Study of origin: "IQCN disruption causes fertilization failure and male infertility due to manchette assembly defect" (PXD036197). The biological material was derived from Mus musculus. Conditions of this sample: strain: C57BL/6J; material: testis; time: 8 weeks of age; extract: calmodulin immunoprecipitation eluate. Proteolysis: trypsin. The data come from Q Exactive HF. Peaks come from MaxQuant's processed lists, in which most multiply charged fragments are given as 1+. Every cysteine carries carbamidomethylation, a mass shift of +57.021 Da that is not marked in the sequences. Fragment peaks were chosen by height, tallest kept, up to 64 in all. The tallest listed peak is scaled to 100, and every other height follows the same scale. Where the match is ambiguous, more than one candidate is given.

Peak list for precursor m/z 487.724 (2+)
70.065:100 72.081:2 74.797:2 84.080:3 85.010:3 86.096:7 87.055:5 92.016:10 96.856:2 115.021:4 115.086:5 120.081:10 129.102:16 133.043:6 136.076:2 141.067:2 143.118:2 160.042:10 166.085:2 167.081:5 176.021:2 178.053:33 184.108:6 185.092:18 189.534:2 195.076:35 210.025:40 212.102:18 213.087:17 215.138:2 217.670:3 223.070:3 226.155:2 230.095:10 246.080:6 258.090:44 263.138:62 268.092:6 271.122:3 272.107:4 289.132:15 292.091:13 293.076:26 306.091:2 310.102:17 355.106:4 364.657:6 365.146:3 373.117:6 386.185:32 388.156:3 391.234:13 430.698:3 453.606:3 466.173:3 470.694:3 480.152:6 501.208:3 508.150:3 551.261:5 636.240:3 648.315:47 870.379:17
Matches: {"NPDPCKPF": "99%"}
Chemical formula: C43H63N11O13S; Theoretical neutral mass: 973.4328 Da; Bond coverage: 7 of 7; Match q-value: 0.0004; From protein: Acrosomal protein KIAA1210 (Kiaa1210, E9Q0C6); Precursor neutral mass: 973.433 Da; Peptide ends: one end was not made by the enzyme; Order taken from the database: none
Ions assigned:
* 70.065 = P immonium
* 263.138 = y2
* 648.315 = y5
* 258.090 = internal-PC
* 195.076 = b2-NH3
* 386.185 = internal-PCK
* 185.092 = internal-PD-CO
* 212.102 = b2
* 213.087 = internal-PD
* 310.102 = b3-NH3
* 289.132 = internal-CK
* 391.234 = y3
* 230.095 = internal-PC-CO
* 120.081 = F immonium
* 133.043 = C(cam) immonium
* 373.117 = internal-DPC
* 184.108 = a2
* 87.055 = a1
* 551.261 = y4
* 84.080 = K-NH3 immonium
* 501.208 = internal-DPCK
* 430.698 = y7++
* 226.155 = internal-KP
* 166.085 = y1